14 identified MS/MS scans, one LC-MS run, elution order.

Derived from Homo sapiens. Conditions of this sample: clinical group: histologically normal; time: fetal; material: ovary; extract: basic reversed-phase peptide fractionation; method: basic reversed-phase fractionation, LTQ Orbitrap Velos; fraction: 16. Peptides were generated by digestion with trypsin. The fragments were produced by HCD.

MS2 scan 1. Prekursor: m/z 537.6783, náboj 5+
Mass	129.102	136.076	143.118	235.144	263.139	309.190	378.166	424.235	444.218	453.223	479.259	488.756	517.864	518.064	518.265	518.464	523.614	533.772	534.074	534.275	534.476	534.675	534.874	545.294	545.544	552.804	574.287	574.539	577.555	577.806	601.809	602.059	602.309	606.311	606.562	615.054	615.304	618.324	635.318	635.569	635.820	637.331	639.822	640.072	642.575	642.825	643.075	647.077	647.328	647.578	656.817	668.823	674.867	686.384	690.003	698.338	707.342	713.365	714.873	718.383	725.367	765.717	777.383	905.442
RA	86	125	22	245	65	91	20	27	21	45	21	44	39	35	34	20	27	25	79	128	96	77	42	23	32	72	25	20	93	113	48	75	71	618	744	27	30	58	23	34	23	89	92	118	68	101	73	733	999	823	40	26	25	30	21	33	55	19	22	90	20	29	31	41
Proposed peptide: VYDERKEESISLMKETEGKREK (prob. 90%)
Fragment matches: 309.19 y5^2+; 424.24 y7^2+; 488.76 y8^2+; 552.80 y9^2+; 618.32 y10^2+; 674.87 y11^2+; 718.38 y12^2+; 479.26 y12^3+; 517.86 y21^5+; 263.14 b2; 378.17 b3; 668.82 b11^2+; 725.37 b12^2+; 690.00 b17^3+; 129.10 y1-H2O; 235.14 a2; 534.07 p-H2O^5+; 534.28 p-NH3^5+; 136.08 immonium Y; 518.06 y21^5+ isotope; 518.27 y21^5+ 2nd isotope; 518.46 y21^5+ 3rd isotope; 534.48 p-NH3^5+ isotope; 534.68 p-NH3^5+ 2nd isotope; 534.87 p-NH3^5+ 3rd isotope

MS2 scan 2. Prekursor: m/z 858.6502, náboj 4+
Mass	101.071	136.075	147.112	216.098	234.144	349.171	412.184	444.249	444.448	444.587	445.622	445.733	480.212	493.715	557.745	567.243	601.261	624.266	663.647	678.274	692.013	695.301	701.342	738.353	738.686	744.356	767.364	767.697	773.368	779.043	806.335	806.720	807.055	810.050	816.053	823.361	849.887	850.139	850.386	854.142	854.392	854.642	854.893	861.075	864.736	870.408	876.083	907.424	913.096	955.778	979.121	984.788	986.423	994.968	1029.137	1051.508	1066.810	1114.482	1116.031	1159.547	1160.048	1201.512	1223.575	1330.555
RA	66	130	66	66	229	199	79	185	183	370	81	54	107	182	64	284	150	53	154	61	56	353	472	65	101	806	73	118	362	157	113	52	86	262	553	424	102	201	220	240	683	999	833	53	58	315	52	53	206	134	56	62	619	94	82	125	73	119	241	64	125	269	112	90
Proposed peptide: STSHFRTGEEDKKINEELESQYQQSMDSK (prob. 99%)
Fragment matches: 147.11 y1; 234.14 y2; 349.17 y3; 480.21 y4; 567.24 y5; 695.30 y6; 823.36 y7; 412.18 y7^2+; 986.42 y8; 493.72 y8^2+; 1114.48 y9; 557.75 y9^2+; 1201.51 y10; 601.26 y10^2+; 1330.56 y11; 767.36 y19^3+; 624.27 b11^2+; 994.97 b17^2+; 663.65 b17^3+; 1051.51 b18^2+; 701.34 b18^3+; 1116.03 b19^2+; 744.36 b19^3+; 1159.55 b20^2+; 773.37 b20^3+; 1223.58 b21^2+; 816.05 b21^3+; 870.41 b22^3+; 913.10 b23^3+; 955.78 b24^3+; 984.79 b25^3+; 1066.81 b27^3+; 678.27 y6-NH3; 806.34 y7-NH3; 854.14 p-H2O^4+; 854.39 p-NH3^4+; 216.10 int. SQ; 101.07 immonium Q; 136.08 immonium Y; 767.70 y19^3+ isotope; 854.64 p-NH3^4+ isotope; 854.89 p-NH3^4+ 2nd isotope; 1160.05 b20^2+ isotope

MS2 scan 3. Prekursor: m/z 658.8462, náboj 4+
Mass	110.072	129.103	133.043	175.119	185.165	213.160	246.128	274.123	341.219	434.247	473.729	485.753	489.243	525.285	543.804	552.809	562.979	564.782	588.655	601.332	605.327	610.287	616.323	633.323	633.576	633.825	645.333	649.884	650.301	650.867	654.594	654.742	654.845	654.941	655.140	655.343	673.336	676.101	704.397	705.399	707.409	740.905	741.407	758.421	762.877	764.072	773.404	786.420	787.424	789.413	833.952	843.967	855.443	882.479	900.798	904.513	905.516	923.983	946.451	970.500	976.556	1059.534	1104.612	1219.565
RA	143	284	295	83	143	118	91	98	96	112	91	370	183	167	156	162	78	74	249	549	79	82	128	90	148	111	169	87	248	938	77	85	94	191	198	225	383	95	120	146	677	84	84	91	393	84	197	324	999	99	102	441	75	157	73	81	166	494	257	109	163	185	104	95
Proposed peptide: KMLGNEIC[+57.0215]LC[+57.0215]IVGNKIDLEKER (prob. 90%)
Fragment matches: 175.12 y1; 789.41 y6; 601.33 y10^2+; 650.87 y11^2+; 434.25 y11^3+; 707.41 y12^2+; 787.42 y13^2+; 525.29 y13^3+; 843.97 y14^2+; 562.98 y14^3+; 923.98 y15^2+; 616.32 y15^3+; 673.34 b6; 786.42 b7; 946.45 b8; 473.73 b8^2+; 1059.53 b9; 1219.57 b10; 610.29 b10^2+; 758.42 a7; 654.59 p-NH3^4+; 185.17 int. IV-CO; 213.16 int. IV; 246.13 int. IC[+57.0215]-CO; 274.12 int. IC[+57.0215]; 133.04 immonium C(cam); 654.85 p-NH3^4+ isotope

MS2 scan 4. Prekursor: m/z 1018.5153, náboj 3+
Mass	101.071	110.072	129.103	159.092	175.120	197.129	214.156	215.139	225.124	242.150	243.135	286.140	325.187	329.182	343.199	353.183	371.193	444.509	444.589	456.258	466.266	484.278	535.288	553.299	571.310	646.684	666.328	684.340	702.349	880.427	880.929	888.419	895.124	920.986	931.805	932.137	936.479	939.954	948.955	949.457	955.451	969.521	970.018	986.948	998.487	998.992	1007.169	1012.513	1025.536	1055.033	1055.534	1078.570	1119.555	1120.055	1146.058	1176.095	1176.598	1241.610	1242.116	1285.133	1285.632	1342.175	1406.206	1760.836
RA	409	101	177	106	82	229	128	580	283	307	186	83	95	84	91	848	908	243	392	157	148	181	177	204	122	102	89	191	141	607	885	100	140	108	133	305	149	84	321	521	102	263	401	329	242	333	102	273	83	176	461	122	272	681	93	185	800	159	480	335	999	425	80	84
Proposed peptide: ELQLSMLEIVHPGQ[+0.9840]VEKHYREMEEK (prob. 90%)
Fragment matches: 1760.84 y14; 880.93 y14^2+; 949.46 y15^2+; 998.99 y16^2+; 1055.53 y17^2+; 1120.06 y18^2+; 1176.60 y19^2+; 1242.12 y20^2+; 1285.63 y21^2+; 1342.18 y22^2+; 895.12 y22^3+; 1406.21 y23^2+; 243.14 b2; 371.19 b3; 484.28 b4; 571.31 b5; 702.35 b6; 129.10 y1-H2O; 225.12 b2-H2O; 353.18 b3-H2O; 466.27 b4-H2O; 553.30 b5-H2O; 684.34 b6-H2O; 215.14 a2; 343.20 a3; 1012.51 p-H2O^3+; 214.16 int. LQ-CO; 242.15 int. LQ; 286.14 int. GQ[+0.9840]V; 329.18 int. QLS; 101.07 immonium Q; 110.07 immonium H

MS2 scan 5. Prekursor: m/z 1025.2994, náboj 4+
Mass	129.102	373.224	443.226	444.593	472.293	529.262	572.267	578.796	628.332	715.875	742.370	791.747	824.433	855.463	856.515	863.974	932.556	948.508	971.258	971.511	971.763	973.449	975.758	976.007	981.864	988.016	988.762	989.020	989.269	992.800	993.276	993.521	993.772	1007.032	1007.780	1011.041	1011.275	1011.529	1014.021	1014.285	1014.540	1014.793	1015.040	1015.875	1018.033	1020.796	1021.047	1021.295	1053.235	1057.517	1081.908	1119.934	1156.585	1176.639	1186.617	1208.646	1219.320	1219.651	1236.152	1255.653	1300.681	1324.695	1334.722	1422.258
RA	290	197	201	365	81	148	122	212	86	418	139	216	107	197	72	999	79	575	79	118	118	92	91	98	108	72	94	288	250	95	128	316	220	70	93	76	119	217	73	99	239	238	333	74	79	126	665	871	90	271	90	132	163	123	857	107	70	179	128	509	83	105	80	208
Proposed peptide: KAQDEGLLSDVVPFKVPGKDTVTKDNGIRPSSLEQMAK (prob. 90%)
Fragment matches: 715.88 y13^2+; 988.02 y18^2+; 1186.62 y22^2+; 1236.15 y23^2+; 824.43 y23^3+; 1422.26 y26^2+; 948.51 y26^3+; 1081.91 y30^3+; 1219.32 y34^3+; 993.28 y37^4+; 443.23 b4; 572.27 b5; 742.37 b7; 855.46 b8; 1057.52 b10; 529.26 b10^2+; 1156.59 b11; 578.80 b11^2+; 1255.65 b12; 628.33 b12^2+; 863.97 b16^2+; 1334.72 b25^2+; 129.10 y1-H2O; 1020.80 p-H2O^4+; 1021.05 p-NH3^4+; 373.22 int. PFK; 472.29 int. VPFK; 993.52 y37^4+ isotope; 993.77 y37^4+ 2nd isotope; 1021.30 p-NH3^4+ isotope; 1219.65 y34^3+ isotope

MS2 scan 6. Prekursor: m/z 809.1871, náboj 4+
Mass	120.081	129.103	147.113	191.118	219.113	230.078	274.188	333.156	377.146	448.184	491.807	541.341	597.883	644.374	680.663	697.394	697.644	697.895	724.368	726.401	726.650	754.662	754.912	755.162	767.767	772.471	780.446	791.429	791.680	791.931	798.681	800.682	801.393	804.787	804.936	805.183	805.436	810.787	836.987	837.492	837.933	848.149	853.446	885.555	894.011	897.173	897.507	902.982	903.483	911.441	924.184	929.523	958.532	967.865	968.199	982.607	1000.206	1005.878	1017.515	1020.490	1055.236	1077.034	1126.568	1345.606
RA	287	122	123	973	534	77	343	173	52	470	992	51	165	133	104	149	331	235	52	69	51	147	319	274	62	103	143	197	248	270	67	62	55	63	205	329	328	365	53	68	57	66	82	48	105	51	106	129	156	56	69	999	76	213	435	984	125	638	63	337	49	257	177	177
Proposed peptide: AFNDPFIQKEKENLSYDLVPLKNGGVGIK (prob. 99%)
Fragment matches: 147.11 y1; 644.37 y7; 772.47 y8; 885.56 y9; 982.61 y10; 491.81 y10^2+; 541.34 y11^2+; 597.88 y12^2+; 780.45 y15^2+; 836.99 y16^2+; 894.01 y17^2+; 958.53 y18^2+; 767.77 y21^3+; 848.15 y23^3+; 897.17 y24^3+; 929.52 y25^3+; 967.87 y26^3+; 1005.88 y27^3+; 754.66 y27^4+; 791.43 y28^4+; 219.11 b2; 333.16 b3; 448.18 b4; 724.37 b12^2+; 837.93 b14^2+; 1020.49 b17^2+; 680.66 b17^3+; 1077.03 b18^2+; 1126.57 b19^2+; 129.10 y1-H2O; 191.12 a2; 804.94 p-NH3^4+; 230.08 int. ND; 377.15 int. FND; 120.08 immonium F; 754.91 y27^4+ isotope; 755.16 y27^4+ 2nd isotope; 791.68 y28^4+ isotope; 791.93 y28^4+ 2nd isotope; 805.18 p-NH3^4+ isotope; 805.44 p-NH3^4+ 2nd isotope; 837.49 y16^2+ isotope; 897.51 y24^3+ isotope; 968.20 y26^3+ isotope

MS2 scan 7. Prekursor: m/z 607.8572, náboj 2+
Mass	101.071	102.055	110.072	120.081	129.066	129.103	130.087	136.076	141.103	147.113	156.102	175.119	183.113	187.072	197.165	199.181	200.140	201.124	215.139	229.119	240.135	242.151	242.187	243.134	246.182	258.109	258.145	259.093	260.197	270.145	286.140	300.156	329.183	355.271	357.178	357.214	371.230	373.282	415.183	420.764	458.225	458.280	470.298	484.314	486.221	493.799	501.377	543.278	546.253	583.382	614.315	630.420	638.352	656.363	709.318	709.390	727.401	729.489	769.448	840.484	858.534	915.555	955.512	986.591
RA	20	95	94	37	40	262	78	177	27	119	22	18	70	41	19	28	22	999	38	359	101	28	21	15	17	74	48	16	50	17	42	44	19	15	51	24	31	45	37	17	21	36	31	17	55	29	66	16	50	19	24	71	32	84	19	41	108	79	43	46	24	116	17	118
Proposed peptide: DLAGEVEKLLK (prob. 99%)
Fragment matches: 147.11 y1; 260.20 y2; 373.28 y3; 501.38 y4; 630.42 y5; 729.49 y6; 858.53 y7; 915.56 y8; 458.28 y8^2+; 986.59 y9; 493.80 y9^2+; 229.12 b2; 300.16 b3; 357.18 b4; 486.22 b5; 955.51 b9; 129.10 y1-H2O; 130.09 y1-NH3; 242.19 y2-H2O; 355.27 y3-H2O; 420.76 y7-H2O^2+; 201.12 a2; 329.18 a4; 458.23 a5; 101.07 int. AG-CO; 129.07 int. AG; 187.07 int. GE; 240.14 int. EK-H2O; 242.15 int. LAG; 258.11 int. AGE; 258.15 int. EK; 286.14 int. GEV; 357.21 int. VEK; 371.23 int. EKL; 415.18 int. GEVE; 470.30 int. VEKL; 484.31 int. EKLL; 102.06 immonium E

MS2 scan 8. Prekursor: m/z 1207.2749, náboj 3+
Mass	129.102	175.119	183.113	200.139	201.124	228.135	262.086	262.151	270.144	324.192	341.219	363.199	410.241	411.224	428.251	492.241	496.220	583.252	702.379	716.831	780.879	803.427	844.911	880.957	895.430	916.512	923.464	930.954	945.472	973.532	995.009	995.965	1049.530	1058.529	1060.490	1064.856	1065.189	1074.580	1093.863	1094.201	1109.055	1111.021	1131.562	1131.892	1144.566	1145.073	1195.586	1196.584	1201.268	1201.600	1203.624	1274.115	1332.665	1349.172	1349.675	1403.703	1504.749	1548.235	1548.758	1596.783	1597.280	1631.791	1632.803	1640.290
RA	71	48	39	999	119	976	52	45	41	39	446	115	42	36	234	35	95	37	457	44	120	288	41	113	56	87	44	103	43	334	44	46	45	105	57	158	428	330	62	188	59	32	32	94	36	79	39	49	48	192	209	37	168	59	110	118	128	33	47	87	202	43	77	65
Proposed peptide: NIISPPWDFREFEVEKQTAEETGLTPLETSR (prob. 99%)
Fragment matches: 175.12 y1; 262.15 y2; 363.20 y3; 492.24 y4; 702.38 y6; 803.43 y7; 916.51 y8; 973.53 y9; 1074.58 y10; 1203.62 y11; 1332.67 y12; 1403.70 y13; 1504.75 y14; 1632.80 y15; 880.96 y16^2+; 945.47 y17^2+; 995.01 y18^2+; 1349.17 y23^2+; 1596.78 y27^2+; 1640.29 y28^2+; 1093.86 y28^3+; 1131.56 y29^3+; 228.14 b2; 341.22 b3; 428.25 b4; 923.46 b8; 1631.79 b13; 1058.53 b17^2+; 1109.06 b18^2+; 1144.57 b19^2+; 324.19 b3-NH3; 410.24 b4-H2O; 411.22 b4-NH3; 1049.53 b17-H2O^2+; 200.14 a2; 1201.27 p-H2O^3+; 1201.60 p-NH3^3+; 183.11 int. IS-H2O; 201.12 int. IS; 496.22 int. PPWD; 1094.20 y28^3+ isotope; 1131.89 y29^3+ isotope; 1145.07 b19^2+ isotope; 1349.68 y23^2+ isotope; 1597.28 y27^2+ isotope

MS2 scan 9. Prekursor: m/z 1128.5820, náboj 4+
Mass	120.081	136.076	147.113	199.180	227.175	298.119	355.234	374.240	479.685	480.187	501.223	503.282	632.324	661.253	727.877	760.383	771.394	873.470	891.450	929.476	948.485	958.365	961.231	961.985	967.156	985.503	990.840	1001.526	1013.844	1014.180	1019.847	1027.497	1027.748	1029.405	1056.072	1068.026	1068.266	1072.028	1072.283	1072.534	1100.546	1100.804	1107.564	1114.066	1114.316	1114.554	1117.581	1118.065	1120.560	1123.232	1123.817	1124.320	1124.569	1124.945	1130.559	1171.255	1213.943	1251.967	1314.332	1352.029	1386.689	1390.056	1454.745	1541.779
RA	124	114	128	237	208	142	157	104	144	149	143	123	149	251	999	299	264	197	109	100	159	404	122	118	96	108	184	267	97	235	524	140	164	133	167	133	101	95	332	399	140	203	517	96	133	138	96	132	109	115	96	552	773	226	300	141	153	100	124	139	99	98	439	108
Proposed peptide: LLQQEEEIKSLTAEIDRLKNC[+57.0215]GC[+57.0215]LGASPNLEQLQEENLK (prob. 90%)
Fragment matches: 147.11 y1; 374.24 y3; 503.28 y4; 632.32 y5; 760.38 y6; 873.47 y7; 1001.53 y8; 1130.56 y9; 1454.75 y12; 727.88 y12^2+; 1541.78 y13; 771.39 y13^2+; 1072.03 y37^4+; 227.18 b2; 355.23 b3; 967.16 b25^3+; 990.84 b26^3+; 1019.85 b27^3+; 199.18 a2; 1124.32 p-NH3^4+; 501.22 int. EEEI; 1072.28 y37^4+ isotope; 1072.53 y37^4+ 2nd isotope; 1124.57 p-NH3^4+ isotope

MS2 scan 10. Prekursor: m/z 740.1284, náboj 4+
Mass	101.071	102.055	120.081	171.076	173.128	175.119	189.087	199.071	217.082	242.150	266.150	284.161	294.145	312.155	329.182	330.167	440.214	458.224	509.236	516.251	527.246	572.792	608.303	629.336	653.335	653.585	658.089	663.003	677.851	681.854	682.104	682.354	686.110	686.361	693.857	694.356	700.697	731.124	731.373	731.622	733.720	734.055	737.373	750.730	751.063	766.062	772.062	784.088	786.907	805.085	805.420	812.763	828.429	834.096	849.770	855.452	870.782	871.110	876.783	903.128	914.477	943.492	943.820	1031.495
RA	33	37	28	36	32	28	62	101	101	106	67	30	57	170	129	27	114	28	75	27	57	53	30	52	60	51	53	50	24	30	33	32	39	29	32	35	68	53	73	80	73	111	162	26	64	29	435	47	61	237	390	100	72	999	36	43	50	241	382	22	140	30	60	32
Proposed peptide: ESLQSVDVLREEVSEILDEM[+15.9949]SHKLR (prob. 99%)
Fragment matches: 175.12 y1; 1031.50 y8; 516.25 y8^2+; 572.79 y9^2+; 629.34 y10^2+; 693.86 y11^2+; 737.37 y12^2+; 786.91 y13^2+; 663.00 y16^3+; 700.70 y17^3+; 733.72 y18^3+; 772.06 y19^3+; 805.09 y20^3+; 834.10 y21^3+; 876.78 y22^3+; 914.48 y23^3+; 686.11 y23^4+; 943.49 y24^3+; 217.08 b2; 330.17 b3; 458.22 b4; 199.07 b2-H2O; 312.16 b3-H2O; 440.21 b4-H2O; 527.25 b5-H2O; 102.06 a1; 189.09 a2; 242.15 int. LQ; 329.18 int. SLQ; 101.07 immonium Q; 686.36 y23^4+ isotope; 694.36 y11^2+ isotope; 734.06 y18^3+ isotope; 805.42 y20^3+ isotope; 943.82 y24^3+ isotope

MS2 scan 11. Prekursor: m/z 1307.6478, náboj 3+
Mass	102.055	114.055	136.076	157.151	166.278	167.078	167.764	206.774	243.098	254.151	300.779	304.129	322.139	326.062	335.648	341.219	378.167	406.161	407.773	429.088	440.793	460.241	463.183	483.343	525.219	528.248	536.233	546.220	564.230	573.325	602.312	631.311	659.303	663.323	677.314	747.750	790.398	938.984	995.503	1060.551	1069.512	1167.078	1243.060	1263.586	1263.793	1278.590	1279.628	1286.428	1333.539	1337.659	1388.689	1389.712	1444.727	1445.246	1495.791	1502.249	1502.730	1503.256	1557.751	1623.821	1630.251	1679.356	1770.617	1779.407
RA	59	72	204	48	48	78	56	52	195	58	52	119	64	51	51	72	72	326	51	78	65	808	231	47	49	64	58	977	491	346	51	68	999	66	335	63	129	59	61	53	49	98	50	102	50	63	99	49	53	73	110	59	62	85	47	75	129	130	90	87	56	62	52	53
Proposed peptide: [+42.0106]-AEYGTLLQDLTNNITLEDLEQLKSAC[+57.0215]KEDIPSEK (prob. 90%)
Fragment matches: 460.24 y4; 573.33 y5; 1263.59 y11; 1167.08 y20^2+; 1337.66 y23^2+; 1444.73 y25^2+; 1502.25 y26^2+; 1679.36 y29^2+; 114.06 b1; 243.10 b2; 406.16 b3; 463.18 b4; 564.23 b5; 677.31 b6; 790.40 b7; 1557.75 y27-NH3^2+; 546.22 b5-H2O; 659.30 b6-H2O; 378.17 a3; 536.23 a5; 304.13 int. YGT-H2O; 322.14 int. YGT; 102.06 immonium E; 136.08 immonium Y

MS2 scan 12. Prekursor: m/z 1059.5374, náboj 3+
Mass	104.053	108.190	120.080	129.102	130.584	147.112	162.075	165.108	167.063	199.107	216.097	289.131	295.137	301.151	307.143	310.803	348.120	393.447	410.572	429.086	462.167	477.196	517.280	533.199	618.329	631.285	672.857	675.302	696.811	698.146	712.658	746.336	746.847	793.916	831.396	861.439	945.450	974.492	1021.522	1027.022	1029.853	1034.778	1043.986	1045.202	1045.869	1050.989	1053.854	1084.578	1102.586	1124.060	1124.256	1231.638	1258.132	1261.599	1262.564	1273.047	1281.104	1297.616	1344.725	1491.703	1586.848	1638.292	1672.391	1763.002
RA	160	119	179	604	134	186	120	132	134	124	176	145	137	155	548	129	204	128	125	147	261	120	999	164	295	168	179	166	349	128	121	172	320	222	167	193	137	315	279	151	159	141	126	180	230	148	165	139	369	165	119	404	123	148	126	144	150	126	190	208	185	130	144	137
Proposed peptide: [+43.0058]-ATMDAGKLVSDEMVVELIEKNLETPLC[+57.0215]K (prob. 99%)
Fragment matches: 147.11 y1; 307.14 y2; 517.28 y4; 618.33 y5; 974.49 y8; 1102.59 y9; 1231.64 y10; 1344.73 y11; 672.86 y11^2+; 1586.85 y13; 793.92 y13^2+; 1124.06 y19^2+; 1021.52 y27^3+; 216.10 b2; 462.17 b4; 533.20 b5; 831.40 b8; 631.29 b12^2+; 696.81 b13^2+; 1491.70 b14; 746.34 b14^2+; 129.10 y1-H2O; 289.13 y2-H2O; 301.15 y5-NH3^2+; 1084.58 y9-H2O; 1053.85 p-NH3^3+; 199.11 int. TP; 348.12 int. TMD; 104.05 immonium M

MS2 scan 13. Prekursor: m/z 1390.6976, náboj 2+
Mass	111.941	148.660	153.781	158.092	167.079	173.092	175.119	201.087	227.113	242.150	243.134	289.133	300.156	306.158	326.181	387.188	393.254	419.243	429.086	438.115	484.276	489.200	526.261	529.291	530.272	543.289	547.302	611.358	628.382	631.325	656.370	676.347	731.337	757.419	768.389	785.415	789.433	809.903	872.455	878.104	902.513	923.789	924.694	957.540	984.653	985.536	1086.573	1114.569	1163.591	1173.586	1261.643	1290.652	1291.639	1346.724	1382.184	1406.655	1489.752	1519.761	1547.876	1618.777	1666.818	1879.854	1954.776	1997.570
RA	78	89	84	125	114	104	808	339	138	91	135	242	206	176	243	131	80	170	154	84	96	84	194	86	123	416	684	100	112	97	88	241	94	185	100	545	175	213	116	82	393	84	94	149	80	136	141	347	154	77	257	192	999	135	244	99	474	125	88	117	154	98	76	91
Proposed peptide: AEVSRIESLEFLDEMELLEQLMR (prob. 99%)
Fragment matches: 175.12 y1; 306.16 y2; 419.24 y3; 547.30 y4; 676.35 y5; 789.43 y6; 902.51 y7; 1291.64 y10; 1406.66 y11; 1519.76 y12; 1666.82 y13; 1290.65 y21^2+; 201.09 b2; 300.16 b3; 387.19 b4; 543.29 b5; 656.37 b6; 785.42 b7; 872.46 b8; 985.54 b9; 1114.57 b10; 1261.64 b11; 631.33 b11^2+; 1489.75 b13; 809.90 b14^2+; 158.09 y1-NH3; 289.13 y2-NH3; 529.29 y4-H2O; 530.27 y4-NH3; 526.26 b5-NH3; 768.39 b7-NH3; 173.09 a2; 628.38 a6; 757.42 a7; 957.54 a9; 1086.57 a10; 1382.18 p-NH3^2+; 242.15 int. QL; 243.13 int. IE; 484.28 int. LLEQ; 489.20 int. LDEM

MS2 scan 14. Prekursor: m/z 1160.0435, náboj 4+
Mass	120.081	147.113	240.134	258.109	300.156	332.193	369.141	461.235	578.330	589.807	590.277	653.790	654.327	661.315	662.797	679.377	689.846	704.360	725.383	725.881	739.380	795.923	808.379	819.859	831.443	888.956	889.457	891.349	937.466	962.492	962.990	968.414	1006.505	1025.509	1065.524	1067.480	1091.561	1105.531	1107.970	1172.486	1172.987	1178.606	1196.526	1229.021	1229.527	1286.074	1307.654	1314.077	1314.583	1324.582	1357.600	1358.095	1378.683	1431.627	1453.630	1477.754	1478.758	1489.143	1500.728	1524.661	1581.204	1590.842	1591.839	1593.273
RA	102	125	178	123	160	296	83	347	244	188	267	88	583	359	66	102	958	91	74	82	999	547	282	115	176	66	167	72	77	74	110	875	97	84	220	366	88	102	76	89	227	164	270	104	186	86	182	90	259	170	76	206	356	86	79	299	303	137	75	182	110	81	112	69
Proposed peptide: [-17.0265]-QKPQITEEQLEAVIADFSGLLEKC[+57.0215]C[+57.0215]QGQEQEVC[+57.0215]FAEEGQK (prob. 99%)
Fragment matches: 147.11 y1; 332.19 y3; 461.24 y4; 590.28 y5; 661.32 y6; 808.38 y7; 968.41 y8; 1067.48 y9; 1196.53 y10; 1324.58 y11; 662.80 y11^2+; 1453.63 y12; 819.86 y14^2+; 1107.97 y18^2+; 1172.49 y19^2+; 1229.02 y20^2+; 1314.08 y22^2+; 1357.60 y23^2+; 240.13 b2; 578.33 b5; 679.38 b6; 937.47 b8; 1065.52 b9; 1178.61 b10; 589.81 b10^2+; 1307.65 b11; 654.33 b11^2+; 1378.68 b12; 689.85 b12^2+; 1477.75 b13; 739.38 b13^2+; 1590.84 b14; 795.92 b14^2+; 831.44 b15^2+; 888.96 b16^2+; 962.49 b17^2+; 653.79 y11-H2O^2+; 1025.51 b19-H2O^2+; 258.11 int. EQ; 300.16 int. EAV; 120.08 immonium F; 962.99 b17^2+ isotope; 1172.99 y19^2+ isotope; 1229.53 y20^2+ isotope; 1314.58 y22^2+ isotope; 1358.10 y23^2+ isotope; 1478.76 b13 isotope; 1591.84 b14 isotope